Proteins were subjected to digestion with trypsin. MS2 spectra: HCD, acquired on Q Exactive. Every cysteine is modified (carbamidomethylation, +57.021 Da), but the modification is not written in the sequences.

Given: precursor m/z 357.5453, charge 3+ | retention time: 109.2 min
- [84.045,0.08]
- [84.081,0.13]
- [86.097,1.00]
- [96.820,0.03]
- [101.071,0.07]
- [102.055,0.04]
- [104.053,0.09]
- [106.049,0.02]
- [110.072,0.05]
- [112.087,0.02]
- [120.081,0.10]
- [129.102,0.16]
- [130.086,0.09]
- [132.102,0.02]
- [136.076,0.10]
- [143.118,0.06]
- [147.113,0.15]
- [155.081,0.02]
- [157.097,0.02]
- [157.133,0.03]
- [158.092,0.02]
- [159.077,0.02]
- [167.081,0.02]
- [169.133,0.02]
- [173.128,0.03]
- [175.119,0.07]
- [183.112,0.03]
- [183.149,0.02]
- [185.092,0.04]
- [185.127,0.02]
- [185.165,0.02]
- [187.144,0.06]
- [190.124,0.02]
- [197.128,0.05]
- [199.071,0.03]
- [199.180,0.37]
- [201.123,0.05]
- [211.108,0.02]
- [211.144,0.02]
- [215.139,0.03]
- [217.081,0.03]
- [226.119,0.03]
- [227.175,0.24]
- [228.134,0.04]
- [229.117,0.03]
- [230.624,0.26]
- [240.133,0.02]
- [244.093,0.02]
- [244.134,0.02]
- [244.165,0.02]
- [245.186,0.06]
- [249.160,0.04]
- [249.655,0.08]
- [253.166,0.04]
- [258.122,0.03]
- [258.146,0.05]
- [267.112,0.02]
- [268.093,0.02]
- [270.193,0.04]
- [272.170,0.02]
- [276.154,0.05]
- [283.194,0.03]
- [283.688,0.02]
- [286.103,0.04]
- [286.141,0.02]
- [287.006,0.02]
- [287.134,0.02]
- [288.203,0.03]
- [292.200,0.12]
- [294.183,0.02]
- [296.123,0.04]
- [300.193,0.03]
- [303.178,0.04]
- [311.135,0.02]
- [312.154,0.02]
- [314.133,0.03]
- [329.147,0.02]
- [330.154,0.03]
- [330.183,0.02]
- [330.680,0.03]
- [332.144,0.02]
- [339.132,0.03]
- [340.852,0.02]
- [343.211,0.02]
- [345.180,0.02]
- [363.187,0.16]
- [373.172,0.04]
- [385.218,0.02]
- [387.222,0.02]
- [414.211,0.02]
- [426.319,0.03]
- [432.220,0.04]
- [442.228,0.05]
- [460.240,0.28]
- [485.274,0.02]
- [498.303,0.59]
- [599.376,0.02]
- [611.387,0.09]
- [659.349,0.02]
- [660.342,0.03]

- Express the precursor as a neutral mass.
  1069.614 Da = 3 × (m/z − 1.00728).

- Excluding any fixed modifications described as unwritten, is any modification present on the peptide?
  None to report.

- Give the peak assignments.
  86.10 imm L/I; 498.30 b(4); 460.24 y(4); 230.62 y(4)^2; 129.10 y(1)-H2O; 363.19 y(3); 147.11 y(1); 84.08 imm K-NH3; 611.39 b(5); 130.09 y(1)-NH3; 249.66 b(4)^2; 84.05 imm E-H2O; 258.15 y(2)-H2O; 442.23 y(4)-H2O; 201.12 int. LD-CO; 276.15 y(2); 102.06 imm E; 253.17 b(2)-NH3; 296.12 int. PSE-H2O; 185.09 int. PS; 270.19 b(2); 314.13 int. PSE; 199.07 int. SE-H2O; 229.12 int. LD; 217.08 int. SE; 385.22 int. RLD; 167.08 int. PS-H2O; 157.10 int. PS-CO; 183.15 int. LP-CO; 345.18 y(3)-H2O; 112.09 imm R-NH3; 211.14 int. LP

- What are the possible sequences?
  1. LRLDLPSEK (confident, 99%)

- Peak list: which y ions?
  y1, y2, y3 and y4.

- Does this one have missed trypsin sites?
  1, located after R2.

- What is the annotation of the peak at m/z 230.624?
  Assignment for m/z 230.624: y(4)^2, i.e. the last 4 residues (PSEK), charge 2+.

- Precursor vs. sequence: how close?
  m/z calculated: 357.5450. Resulting error: +0.8 ppm.